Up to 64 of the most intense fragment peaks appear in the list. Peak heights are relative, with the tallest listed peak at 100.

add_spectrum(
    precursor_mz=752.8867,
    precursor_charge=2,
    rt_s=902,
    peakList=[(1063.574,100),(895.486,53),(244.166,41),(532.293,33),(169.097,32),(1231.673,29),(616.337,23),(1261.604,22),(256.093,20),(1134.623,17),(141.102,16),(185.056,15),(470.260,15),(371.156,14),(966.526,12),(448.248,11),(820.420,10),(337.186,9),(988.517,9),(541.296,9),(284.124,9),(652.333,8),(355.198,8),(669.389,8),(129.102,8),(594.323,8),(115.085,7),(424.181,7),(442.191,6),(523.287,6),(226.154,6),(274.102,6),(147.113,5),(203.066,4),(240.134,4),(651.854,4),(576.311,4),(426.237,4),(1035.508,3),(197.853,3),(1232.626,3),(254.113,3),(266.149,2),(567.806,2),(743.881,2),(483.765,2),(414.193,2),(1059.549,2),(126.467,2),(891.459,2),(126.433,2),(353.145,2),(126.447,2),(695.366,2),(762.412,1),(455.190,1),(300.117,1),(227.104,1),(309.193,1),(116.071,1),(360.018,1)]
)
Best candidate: DSAPAPAPEKAPEPK
Confidence in the match: 99%
Modifications: none
Backbone bonds with an ion: 12 of 14
Protein match: dihydrolipoyllysine-residue succinyltransferase (SMACR_08326, A0A8S8ZL88)
Location: 140-154
Organism: Sordaria macrospora
Precursor neutral mass: 1503.759 Da
Order taken from the database: P8-E9, P12-E13
Peak identities:
y1-H2O 129.102
int. AP-CO 141.102
y1 147.113
int. AP 169.097
b2-H2O 185.056
b2 203.066
y2-H2O 226.154
int. PE 227.104
int. APA 240.134
y2 244.166
b3-H2O 256.093
int. PAP 266.149
b3 274.102
int. APAP 337.186
b4-H2O 353.145
y3-H2O 355.198
b4 371.156
b5-H2O 424.181
int. APEK 426.237
b5 442.191
y8++ 448.248
y4 470.260
y9++ 483.765
y5-H2O 523.287
y10++ 532.293
y5 541.296
y11++ 567.806
int. PAPEKA 594.323
y12++ 616.337
y13++ 651.854
int. PEKAPE 652.333
y6 669.389
y14++ 695.366
prec-H2O++ 743.881
y8 895.486
y9 966.526
b11 1035.508
y10 1063.574
y11 1134.623
y12 1231.673
b13 1261.604

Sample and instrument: Sample from Sordaria macrospora. Recorded for this sample: strain: R19027 (wild type); genotype: wild type; genome: PRJNA391581; material: mycelium; time: 7 days; medium: BMM liquid medium; method: trypsin digestion, pH 8. The proteins had been digested by trypsin.